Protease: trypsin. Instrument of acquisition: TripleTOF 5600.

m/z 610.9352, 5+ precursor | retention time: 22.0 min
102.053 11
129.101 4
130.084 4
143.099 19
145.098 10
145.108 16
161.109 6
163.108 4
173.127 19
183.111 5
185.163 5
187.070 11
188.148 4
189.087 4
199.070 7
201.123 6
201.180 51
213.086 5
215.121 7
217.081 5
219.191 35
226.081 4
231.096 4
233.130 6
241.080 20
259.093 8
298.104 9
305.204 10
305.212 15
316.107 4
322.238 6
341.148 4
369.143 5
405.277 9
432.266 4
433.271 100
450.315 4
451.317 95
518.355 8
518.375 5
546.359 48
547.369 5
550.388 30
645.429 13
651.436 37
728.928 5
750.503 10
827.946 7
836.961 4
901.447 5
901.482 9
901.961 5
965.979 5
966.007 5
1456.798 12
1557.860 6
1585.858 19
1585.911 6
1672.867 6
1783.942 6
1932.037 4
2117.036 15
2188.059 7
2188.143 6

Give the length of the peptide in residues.
22 residues in total.

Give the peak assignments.
451.32 → y1 +K(itraq8)
550.39 → y2 +V
651.44 → y3 +T
750.50 → y4 +V
433.27 → b1 +(itraq8)-Q
546.36 → b2 +I
645.43 → b3 +V
1456.80 → b10
1585.86 → b11 +E
1672.87 → b12 +S
836.96 → b12^2+
901.48 → b13^2+ +E
965.98 → b14^2+ +E
2117.04 → b16 +EG
2188.06 → b17 +A
827.95 → b12-18^2+
1783.94 → b13-18
405.28 → a1
518.36 → a2
1557.86 → a11
173.13 → VT-28 internal
183.11 → VT-18 internal
187.07 → GE internal
189.09 → ES-28 internal
199.07 → ES-18 internal
201.12 → VT internal
217.08 → ES internal
231.10 → EE-28 internal
241.08 → EE-18 internal
259.09 → EE internal
305.21 → tag ion

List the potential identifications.
(itraq8)-QIVQNLRGENESEEEGAIVTVK(itraq8)
Reliability: very likely

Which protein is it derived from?
Gly1 (Gly1, Q9FZ11), residues 280 to 301 (shared; other genes: 1).